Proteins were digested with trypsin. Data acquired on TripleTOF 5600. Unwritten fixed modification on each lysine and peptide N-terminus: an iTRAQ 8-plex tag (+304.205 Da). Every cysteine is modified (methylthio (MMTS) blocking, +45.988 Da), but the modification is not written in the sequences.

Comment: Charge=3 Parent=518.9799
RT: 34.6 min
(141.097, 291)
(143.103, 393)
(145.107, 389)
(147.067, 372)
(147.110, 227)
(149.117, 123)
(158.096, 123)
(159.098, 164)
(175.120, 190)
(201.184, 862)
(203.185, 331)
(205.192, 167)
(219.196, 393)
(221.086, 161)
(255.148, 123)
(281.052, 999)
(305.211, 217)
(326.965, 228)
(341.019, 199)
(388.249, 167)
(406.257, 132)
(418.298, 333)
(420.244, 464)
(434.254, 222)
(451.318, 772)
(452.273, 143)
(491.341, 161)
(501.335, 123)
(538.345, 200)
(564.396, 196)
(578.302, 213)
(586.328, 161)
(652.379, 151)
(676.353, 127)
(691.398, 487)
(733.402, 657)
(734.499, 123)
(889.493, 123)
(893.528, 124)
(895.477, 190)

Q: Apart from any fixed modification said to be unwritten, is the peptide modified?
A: No, there is none to report.

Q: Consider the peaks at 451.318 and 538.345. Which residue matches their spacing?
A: It works out to 87.027, which fits serine (S) (residue mass 87.032).

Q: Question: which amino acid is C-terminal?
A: Lysine (K).

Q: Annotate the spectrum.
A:
451.318	y1
538.345	y2
434.254	b1
578.302	b3
691.398	b4
406.257	a1
305.211	tag ion

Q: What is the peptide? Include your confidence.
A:
1) EGSLVINSK (fairly confident, 95%)